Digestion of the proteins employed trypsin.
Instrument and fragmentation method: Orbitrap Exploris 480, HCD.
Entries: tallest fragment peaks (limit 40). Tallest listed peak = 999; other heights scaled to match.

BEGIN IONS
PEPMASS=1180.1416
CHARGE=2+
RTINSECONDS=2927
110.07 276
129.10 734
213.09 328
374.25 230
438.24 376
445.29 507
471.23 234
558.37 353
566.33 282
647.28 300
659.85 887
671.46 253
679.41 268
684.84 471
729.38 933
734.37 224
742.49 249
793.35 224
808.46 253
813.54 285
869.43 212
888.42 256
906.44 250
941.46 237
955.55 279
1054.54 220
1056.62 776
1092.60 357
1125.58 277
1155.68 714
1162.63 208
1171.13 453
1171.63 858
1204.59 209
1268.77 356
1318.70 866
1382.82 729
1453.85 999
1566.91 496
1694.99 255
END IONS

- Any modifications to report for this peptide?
  No modifications to list.

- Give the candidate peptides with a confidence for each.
    GTSGFSGAQLANLVNEAALLAARK, probability 0.99

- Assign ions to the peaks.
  {"y3": 374.25, "y4": 445.29, "y5": 558.37, "y6": 671.46, "y7": 742.49, "y8": 813.54, "y10": 1056.62, "y11": 1155.68, "y12": 1268.77, "y13": 1382.82, "y14": 1453.85, "y16": 1694.99, "y19^2": 955.55, "b9": 793.35, "b10": 906.44, "b13": 1204.59, "y1-18": 129.10, "y22-17^2": 1092.60, "b8-18": 647.28, "b10-18": 888.42, "prec-18^2": 1171.13, "prec-17^2": 1171.63}

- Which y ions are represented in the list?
  y3, y4, y5, y6, y7, y8, y10, y11, y12, y13, y14, y16 and y19.